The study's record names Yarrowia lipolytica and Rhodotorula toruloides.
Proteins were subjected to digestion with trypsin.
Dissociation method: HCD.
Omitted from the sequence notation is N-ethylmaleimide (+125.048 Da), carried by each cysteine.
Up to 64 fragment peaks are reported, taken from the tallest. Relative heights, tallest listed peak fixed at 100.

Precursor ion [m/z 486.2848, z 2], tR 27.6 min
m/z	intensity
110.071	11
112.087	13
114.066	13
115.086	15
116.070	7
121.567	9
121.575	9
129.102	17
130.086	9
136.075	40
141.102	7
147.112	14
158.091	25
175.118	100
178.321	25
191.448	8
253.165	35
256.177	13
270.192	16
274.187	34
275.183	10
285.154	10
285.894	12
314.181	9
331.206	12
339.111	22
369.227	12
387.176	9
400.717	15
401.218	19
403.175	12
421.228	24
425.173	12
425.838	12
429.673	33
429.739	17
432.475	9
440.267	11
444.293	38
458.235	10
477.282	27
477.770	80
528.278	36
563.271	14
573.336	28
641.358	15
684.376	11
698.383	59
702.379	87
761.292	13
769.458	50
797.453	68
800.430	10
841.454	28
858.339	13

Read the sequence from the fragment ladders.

Converting the precursor at m/z 486.2848 (2+) to neutral mass gives 970.555 Da.

The y series is read from the C-terminus and starts from water plus a proton (19.018):
y1 175.118: +156.100 = R
y2 274.187: +99.069 = V
y3 331.206: +57.019 = G
y4 444.293: +113.087 = L/I
y5 573.336: +129.043 = E
y6 702.379: +129.043 = E
Gap from the last y ion to MH+: 269.18 = a gap that may be L/I + R (this step gives no order)

We read the b series from the N-terminus, starting from a proton (1.007):
b2 270.192: +269.185 = a gap that may be L/I + R (this step gives no order)
b4 528.278: +258.086 = perhaps E + E
b5 641.358: +113.080 = L/I
b6 698.383: +57.025 = G
b7 797.453: +99.070 = V
Delta mass, final b ion to full peptide (MH+ minus water): 156.10 = R

Combined: [269.185 Da]EELGVR. These steps give only the mass of each gap. Each L may be isoleucine.

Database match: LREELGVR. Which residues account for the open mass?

269.185 Da is LR, whose residues add up to 269.185.
Its calculated mass is 970.556 Da, and the precursor gives 970.555.

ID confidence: 99%
Annotation: y1 175.12, y6 702.38, prec-NH3++ 477.77, b7 797.45, b6 698.38, a7 769.46, y4 444.29, b4 528.28, b2-NH3 253.17, y2 274.19, y7-NH3 841.45, y5 573.34, prec-H2O++ 477.28, y1-NH3 158.09, y7-NH3++ 421.23, y7++ 429.74, b2 270.19, b5 641.36, y2-H2O 256.18, Imm-R-NH3 112.09, y3 331.21, y3-NH3 314.18